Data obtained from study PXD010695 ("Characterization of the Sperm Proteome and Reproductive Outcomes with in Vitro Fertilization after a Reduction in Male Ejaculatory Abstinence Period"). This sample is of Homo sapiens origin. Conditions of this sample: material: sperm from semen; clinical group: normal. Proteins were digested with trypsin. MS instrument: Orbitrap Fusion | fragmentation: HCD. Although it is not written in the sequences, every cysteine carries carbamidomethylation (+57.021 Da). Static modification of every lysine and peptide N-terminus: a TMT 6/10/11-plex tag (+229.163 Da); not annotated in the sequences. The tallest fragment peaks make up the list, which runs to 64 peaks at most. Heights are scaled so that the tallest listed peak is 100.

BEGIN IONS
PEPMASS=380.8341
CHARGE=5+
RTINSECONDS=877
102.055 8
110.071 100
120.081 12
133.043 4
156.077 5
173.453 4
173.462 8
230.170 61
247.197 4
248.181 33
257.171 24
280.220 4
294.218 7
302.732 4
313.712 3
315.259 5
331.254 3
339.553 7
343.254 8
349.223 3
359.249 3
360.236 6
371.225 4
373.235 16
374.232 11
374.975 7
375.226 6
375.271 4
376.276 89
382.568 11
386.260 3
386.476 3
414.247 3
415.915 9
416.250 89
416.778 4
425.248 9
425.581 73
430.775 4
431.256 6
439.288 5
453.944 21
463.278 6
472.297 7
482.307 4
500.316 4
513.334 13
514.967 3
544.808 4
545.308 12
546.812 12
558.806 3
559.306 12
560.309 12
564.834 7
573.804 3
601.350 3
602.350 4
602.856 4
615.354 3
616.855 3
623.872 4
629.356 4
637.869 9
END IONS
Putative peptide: KCLREEIHK
Reliability: confident
Modifications: only the fixed ones | Elemental formula: C75[13C]12H149N20[15N]3O21S | Monoisotopic mass: 1899.1333 Da | Precursor error: +0.4 ppm | Explained intensity: 54% | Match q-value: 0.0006 | Source protein: Transmembrane emp24 domain-containing protein 10 (TMED10, P49755) | Taxon: Homo sapiens | Precursor neutral mass: 1899.134 Da
Labelled peaks:
ion	m/z
Imm-E	102.06
Imm-H	110.07
Imm-C(cam)	133.04
whole tag	230.17
y2(2+)	257.17
b1(2+)	294.22
y3(2+)	313.71
b4(3+)	339.55
y1-17	359.25
b2(2+)	374.23
y1	376.28
b5(3+)	382.57
b6(3+)	425.58
b3(2+)	430.78
b7(3+)	463.28
b4-17(2+)	500.32
y2	513.33
b5-17(2+)	564.83
b6-17(2+)	629.36
b6(2+)	637.87